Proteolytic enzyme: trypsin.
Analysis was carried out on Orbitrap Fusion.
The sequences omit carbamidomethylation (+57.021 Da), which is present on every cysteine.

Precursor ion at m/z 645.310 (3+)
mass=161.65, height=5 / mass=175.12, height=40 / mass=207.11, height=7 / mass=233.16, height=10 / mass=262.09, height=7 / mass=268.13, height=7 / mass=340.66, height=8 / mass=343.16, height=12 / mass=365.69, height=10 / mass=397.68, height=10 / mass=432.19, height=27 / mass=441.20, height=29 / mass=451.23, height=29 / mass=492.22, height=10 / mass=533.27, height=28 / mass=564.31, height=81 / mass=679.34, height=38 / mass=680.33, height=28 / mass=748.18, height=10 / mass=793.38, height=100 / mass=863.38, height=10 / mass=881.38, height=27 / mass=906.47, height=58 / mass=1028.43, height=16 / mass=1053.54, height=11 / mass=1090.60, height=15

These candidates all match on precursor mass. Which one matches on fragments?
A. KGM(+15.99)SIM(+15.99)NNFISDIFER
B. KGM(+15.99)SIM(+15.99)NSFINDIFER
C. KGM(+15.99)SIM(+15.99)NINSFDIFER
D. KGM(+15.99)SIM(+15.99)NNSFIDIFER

The peptide is KGM(+15.99)SIM(+15.99)NSFINDIFER (B). Ion matches (b and y): 7 for A, 12 for B, 7 for C and 7 for D.

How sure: confident, 99%
Peak identities: {"175.12": "y1", "262.09": "int M(+15.99)N", "340.66": "b6++", "343.16": "int IND", "397.68": "b7++", "432.19": "b8-H2O++", "441.20": "b8++", "451.23": "y3", "533.27": "b5", "564.31": "y4", "679.34": "y5", "793.38": "y6", "863.38": "b8-H2O", "881.38": "b8", "906.47": "y7", "1053.54": "y8"}